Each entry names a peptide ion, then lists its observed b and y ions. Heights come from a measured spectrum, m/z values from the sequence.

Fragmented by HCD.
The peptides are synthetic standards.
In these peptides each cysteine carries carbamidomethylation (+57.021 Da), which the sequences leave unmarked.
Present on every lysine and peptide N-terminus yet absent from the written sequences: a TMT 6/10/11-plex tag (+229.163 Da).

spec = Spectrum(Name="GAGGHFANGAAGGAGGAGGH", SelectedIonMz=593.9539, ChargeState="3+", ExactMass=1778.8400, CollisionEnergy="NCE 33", mz=[120.081, 156.077, 213.098, 270.120, 305.169, 341.157, 378.703, 398.178, 414.222, 455.200, 471.243, 472.272, 499.754, 526.237, 535.272, 570.791, 583.258, 599.302, 609.331, 627.812, 640.280, 663.331, 691.842, 711.317, 720.352, 755.871, 756.399, 782.354, 784.382, 812.893, 827.436, 839.375, 953.418, 1024.455], h=[18, 26, 9, 14, 100, 6, 57, 8, 40, 17, 29, 23, 65, 7, 37, 15, 11, 5, 34, 8, 30, 4, 3, 26, 4, 2, 5, 6, 2, 2, 3, 11, 9, 7], assignment=["immonium F", "y1", "y2", "y3", "b5(2+)", "y4", "b6(2+)", "y5", "b7(2+)", "y6", "b8(2+)", "b4", "b9(2+)", "y7", "b10(2+)", "b11(2+)", "y8", "b12(2+)", "b5", "b13(2+)", "y9", "b14(2+)", "b15(2+)", "y10", "b16(2+)", "b17(2+)", "b6", "y11", "b18(2+)", "b19(2+)", "b7", "y12", "y13", "y14"])

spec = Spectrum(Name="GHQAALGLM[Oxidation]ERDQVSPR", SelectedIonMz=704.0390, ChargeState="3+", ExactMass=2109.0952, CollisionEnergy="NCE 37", mz=[175.119, 212.629, 272.172, 276.658, 287.192, 312.177, 347.695, 359.204, 404.237, 424.251, 429.233, 432.748, 458.272, 493.754, 552.309, 586.331, 623.346, 652.325, 694.383, 701.358, 705.380, 762.893, 807.467, 857.459, 864.489, 876.457, 968.499, 977.573, 1303.642], h=[52, 5, 32, 93, 31, 100, 49, 20, 5, 66, 12, 16, 12, 8, 37, 61, 38, 8, 37, 23, 2, 2, 11, 3, 21, 4, 4, 6, 4], assignment=["y1", "b2(2+)", "y2", "b3(2+)", "b1", "b4(2+)", "b5(2+)", "y3", "b6(2+)", "b2", "y7(2+)", "b7(2+)", "y4", "y8(2+)", "b3", "y5", "b4", "y11(2+)", "b5", "y6", "b11(2+)", "b12(2+)", "b6", "y7", "b7", "b14(2+)", "b16(2+)", "b8", "y11"])

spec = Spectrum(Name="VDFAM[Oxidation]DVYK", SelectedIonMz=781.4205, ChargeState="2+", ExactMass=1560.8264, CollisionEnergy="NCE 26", mz=[329.239, 376.276, 444.266, 539.339, 591.334, 638.407, 662.371, 753.434, 809.406, 900.470, 924.433, 971.507, 1023.502, 1118.575, 1186.565, 1233.602], h=[46, 36, 100, 36, 23, 81, 25, 19, 7, 10, 46, 14, 15, 34, 12, 29], assignment=["b1", "y1", "b2", "y2", "b3", "y3", "b4", "y4", "b5", "y5", "b6", "y6", "b7", "y7", "b8", "y8"])

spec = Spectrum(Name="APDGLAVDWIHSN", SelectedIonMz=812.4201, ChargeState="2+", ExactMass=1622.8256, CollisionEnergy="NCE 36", mz=[133.061, 220.093, 301.207, 357.152, 398.260, 470.236, 513.287, 570.308, 656.315, 683.393, 702.877, 746.393, 754.430, 771.342, 853.498, 968.525, 1154.604, 1267.688], h=[2, 9, 60, 100, 2, 5, 49, 14, 4, 32, 7, 2, 41, 2, 18, 100, 31, 16], assignment=["y1", "y2", "b1", "y3", "b2", "y4", "b3", "b4", "y5", "b5", "b11(2+)", "b12(2+)", "b6", "y6", "b7", "b8", "b9", "b10"])

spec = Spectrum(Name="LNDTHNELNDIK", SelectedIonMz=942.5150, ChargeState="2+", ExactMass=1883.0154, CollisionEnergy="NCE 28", mz=[343.254, 376.276, 457.297, 489.360, 572.324, 604.387, 673.372, 698.339, 718.430, 771.391, 810.431, 831.514, 924.474, 960.556, 1053.516, 1074.599, 1211.658, 1312.706, 1395.670, 1508.754], h=[19, 44, 10, 100, 70, 14, 15, 11, 12, 11, 18, 15, 17, 7, 16, 15, 10, 29, 29, 6], assignment=["b1", "y1", "b2", "y2", "b3", "y3", "b4", "b10(2+)", "y4", "y11(2+)", "b5", "y5", "b6", "y6", "b7", "y7", "y8", "y9", "b10", "b11"])

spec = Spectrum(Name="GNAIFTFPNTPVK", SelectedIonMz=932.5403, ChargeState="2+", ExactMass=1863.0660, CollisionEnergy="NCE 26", mz=[287.192, 376.276, 401.235, 472.272, 475.344, 572.397, 585.356, 673.445, 732.424, 787.488, 789.448, 833.472, 884.540, 980.540, 1031.609, 1132.656, 1191.636, 1279.725, 1292.684], h=[5, 49, 9, 25, 1, 66, 65, 10, 37, 4, 2, 33, 100, 60, 20, 14, 4, 15, 9], assignment=["b1", "y1", "b2", "b3", "y2", "y3", "b4", "y4", "b5", "y5", "y12(2+)", "b6", "y6", "b7", "y7", "y8", "b9", "y9", "b10"])